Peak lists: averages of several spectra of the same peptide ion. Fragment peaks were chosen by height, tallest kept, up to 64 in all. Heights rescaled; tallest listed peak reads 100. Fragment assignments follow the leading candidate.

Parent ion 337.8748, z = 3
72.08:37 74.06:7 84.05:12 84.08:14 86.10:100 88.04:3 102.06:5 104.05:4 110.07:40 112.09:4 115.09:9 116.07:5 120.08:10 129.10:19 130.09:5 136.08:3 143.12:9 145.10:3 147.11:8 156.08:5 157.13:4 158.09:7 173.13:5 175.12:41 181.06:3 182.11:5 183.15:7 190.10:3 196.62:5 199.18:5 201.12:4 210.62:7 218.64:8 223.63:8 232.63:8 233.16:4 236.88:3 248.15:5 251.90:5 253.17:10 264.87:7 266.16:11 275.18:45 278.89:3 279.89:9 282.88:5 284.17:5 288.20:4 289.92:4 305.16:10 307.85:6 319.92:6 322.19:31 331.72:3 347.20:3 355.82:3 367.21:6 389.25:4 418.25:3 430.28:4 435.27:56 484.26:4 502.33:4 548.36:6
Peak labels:
175.12 → y1 +R
322.19 → y2 +F
435.27 → y3 +I
548.36 → y4 +I
266.16 → b2 +HK
367.21 → b3 +T
232.63 → b4²⁺ +P
158.09 → y1-NH3
305.16 → y2-NH3
418.25 → y3-NH3
248.15 → b2-H2O
223.63 → b4-H2O²⁺
74.06 → T immonium
84.08 → K-NH3 immonium
86.10 → L/I immonium
110.07 → H immonium
112.09 → R-NH3 immonium
120.08 → F immonium
Best hit: HKTPIIFR
Chance of being right: 0.99
Next best: none close
Modified residues: none
Chemical formula: C48H78N14O10
Share of listed intensity explained: 53%
Protein match: Isoleucine--tRNA ligase (ileS, P00956)
Residues whose order the peaks leave open: H1-K2

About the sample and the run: The sample is from Escherichia coli. Fragmentation by HCD.